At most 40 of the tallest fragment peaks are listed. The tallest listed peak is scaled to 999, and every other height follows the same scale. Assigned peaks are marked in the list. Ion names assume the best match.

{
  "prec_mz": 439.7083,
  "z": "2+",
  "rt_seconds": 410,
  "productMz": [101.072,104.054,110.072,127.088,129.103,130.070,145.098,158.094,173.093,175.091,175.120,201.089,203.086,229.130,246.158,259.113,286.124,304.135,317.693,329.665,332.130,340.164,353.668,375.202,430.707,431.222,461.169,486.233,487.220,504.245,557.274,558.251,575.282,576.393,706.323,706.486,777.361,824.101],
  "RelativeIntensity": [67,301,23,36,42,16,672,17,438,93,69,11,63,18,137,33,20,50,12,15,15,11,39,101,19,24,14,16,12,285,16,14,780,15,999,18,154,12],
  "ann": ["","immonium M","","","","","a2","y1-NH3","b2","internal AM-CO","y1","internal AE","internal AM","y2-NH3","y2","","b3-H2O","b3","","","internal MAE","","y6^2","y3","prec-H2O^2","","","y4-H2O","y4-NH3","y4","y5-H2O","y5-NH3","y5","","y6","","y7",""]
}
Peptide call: TAMAEEAR
Confidence: 99%
Could also be: nothing close
Mods: none
Elemental formula: C34H59N11O14S
Monoisotopic mass: 877.3964 Da
Mass error: +6.5 ppm
Matched intensity: 93%
Backbone bonds with an ion: 7 of 7
Protein: Methyl-accepting chemotaxis protein (C3Y92_08820, A0A4P6HJM6)
Residues: 283-290
Observed mass: 877.402 Da
Stretches of unproven order: none

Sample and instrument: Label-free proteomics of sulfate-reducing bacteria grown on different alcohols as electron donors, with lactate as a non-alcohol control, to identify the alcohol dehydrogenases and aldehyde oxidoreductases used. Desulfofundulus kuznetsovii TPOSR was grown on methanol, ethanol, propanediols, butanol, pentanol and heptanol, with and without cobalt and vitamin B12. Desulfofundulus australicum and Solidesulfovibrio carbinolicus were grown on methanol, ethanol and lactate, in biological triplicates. Conditions of this sample: material: cells; genotype: wild type; treatment: electron donor: ethanol; dose: 20 mM; medium: sulfate basal medium with cobalt and vitamin B12; time: mid-exponential phase. Protease used: trypsin. Setup: Orbitrap Exploris 480, HCD.